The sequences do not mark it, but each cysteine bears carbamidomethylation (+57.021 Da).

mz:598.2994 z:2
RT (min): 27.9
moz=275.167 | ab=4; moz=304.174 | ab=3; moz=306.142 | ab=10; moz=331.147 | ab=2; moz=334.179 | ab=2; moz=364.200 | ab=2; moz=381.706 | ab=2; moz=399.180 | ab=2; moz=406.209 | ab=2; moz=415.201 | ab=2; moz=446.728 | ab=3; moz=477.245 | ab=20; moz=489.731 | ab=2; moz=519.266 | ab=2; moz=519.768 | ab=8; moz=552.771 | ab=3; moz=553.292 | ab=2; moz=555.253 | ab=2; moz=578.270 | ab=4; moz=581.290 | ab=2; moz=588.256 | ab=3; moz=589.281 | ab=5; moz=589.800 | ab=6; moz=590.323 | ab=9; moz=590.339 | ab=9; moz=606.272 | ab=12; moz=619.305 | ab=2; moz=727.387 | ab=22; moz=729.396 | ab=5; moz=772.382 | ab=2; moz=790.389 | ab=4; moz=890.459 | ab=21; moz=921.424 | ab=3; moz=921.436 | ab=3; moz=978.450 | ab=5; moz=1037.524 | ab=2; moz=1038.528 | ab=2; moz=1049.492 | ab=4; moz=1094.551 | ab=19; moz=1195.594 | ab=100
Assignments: {"275.167": "y_3", "306.142": "b_3", "364.200": "y_7^2", "406.209": "y_4", "477.245": "y_5", "489.731": "b_9^2", "519.266": "y_9^2", "578.270": "a_5", "588.256": "b_5-H2O", "590.339": "y_6", "606.272": "b_5", "727.387": "y_7", "772.382": "b_7-H2O", "790.389": "b_7", "890.459": "y_8", "921.424": "b_8", "978.450": "b_9", "1037.524": "y_9", "1038.528": "y_9 isotope", "1049.492": "b_10", "1094.551": "y_10", "1195.594": "parent"}
Rank 1: TGFYHIAMGAK - 99%
Modified residues: none | Elemental formula: C55H82N14O14S | Calculated mass: 1194.5856 Da | Explained intensity: 81% | Bond coverage: 10 of 10 | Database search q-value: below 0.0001 | From protein: 1-acyl-sn-glycerol-3-phosphate acyltransferase (CCNA_01977, A0A0H3C8N9) | Residues the ladder does not order: none

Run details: Biological source: Caulobacter vibrioides NA1000. Conditions of this sample: strain: NA1000; medium: PYE. Digest: trypsin. Measurements were performed with timsTOF Pro as the instrument.